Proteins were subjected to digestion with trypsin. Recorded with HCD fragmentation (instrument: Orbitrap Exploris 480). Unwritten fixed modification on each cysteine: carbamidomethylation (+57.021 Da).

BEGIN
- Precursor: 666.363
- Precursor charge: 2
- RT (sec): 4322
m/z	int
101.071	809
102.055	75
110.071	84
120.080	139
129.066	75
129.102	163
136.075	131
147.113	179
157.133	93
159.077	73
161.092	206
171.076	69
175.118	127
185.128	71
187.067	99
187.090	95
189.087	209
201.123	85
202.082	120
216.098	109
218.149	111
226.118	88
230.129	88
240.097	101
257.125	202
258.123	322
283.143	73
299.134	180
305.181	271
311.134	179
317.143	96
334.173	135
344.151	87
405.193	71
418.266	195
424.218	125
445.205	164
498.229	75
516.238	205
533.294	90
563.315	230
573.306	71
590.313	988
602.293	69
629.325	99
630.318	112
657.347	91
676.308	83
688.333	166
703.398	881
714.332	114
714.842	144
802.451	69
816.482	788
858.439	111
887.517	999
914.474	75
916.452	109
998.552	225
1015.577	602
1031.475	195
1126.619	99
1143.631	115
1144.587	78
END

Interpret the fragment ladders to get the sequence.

For the precursor at m/z 666.363 in charge state 2+, the neutral mass is 1330.711 Da.

y series | from C-terminus | start H2O + H+ (19.018):
y1 147.113: +128.095 = K
y2 218.149: +71.036 = A
y3 305.181: +87.032 = S
y4 418.266: +113.085 = L/I
y5 533.294: +115.028 = D
y6 590.313: +57.019 = G
y7 703.398: +113.085 = L/I
y8 816.482: +113.084 = L/I
y9 887.517: +71.035 = A
y10 1015.577: +128.060 = Q
y11 1143.631: +128.054 = Q
MH+ minus the last y ion: 188.09 = a gap that may be S + T (this step gives no order)

The b-ion series, read from the N-terminus, with a start of 1.007 (one proton):
b2 189.087: +188.080 = a gap that may be G + M, or S + T (this step gives no order)
b3 317.143: +128.056 = Q
b4 445.205: +128.062 = Q
b5 516.238: +71.033 = A
b6 629.325: +113.087 = L/I

Sequence with mass gaps: <gap 188.080>QQALLGDLSAK. Any L could be I.

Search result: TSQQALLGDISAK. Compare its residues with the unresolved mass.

188.080 = TS (calculated 188.080)
The peptide's calculated mass is 1330.709 Da.

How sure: 0.99
Ion assignments:
- y1, 147.113
- y2, 218.149
- y3, 305.181
- y4, 418.266
- y5, 533.294
- y6, 590.313
- y7, 703.398
- y8, 816.482
- y9, 887.517
- y10, 1015.577
- y11, 1143.631
- b2, 189.087
- b3, 317.143
- b4, 445.205
- b5, 516.238
- b6, 629.325
- y1-H2O, 129.102
- y2-NH3, 201.123
- y10-NH3, 998.552
- y11-NH3, 1126.619
- y11-H2O++, 563.315
- b2-H2O, 171.076
- b3-H2O, 299.134
- b5-H2O, 498.229
- a2, 161.092
- internal AL-CO, 157.133
- internal SA, 159.077
- internal AL, 185.128
- internal SQ, 216.098
- internal QQ, 257.125
- immonium Q, 101.071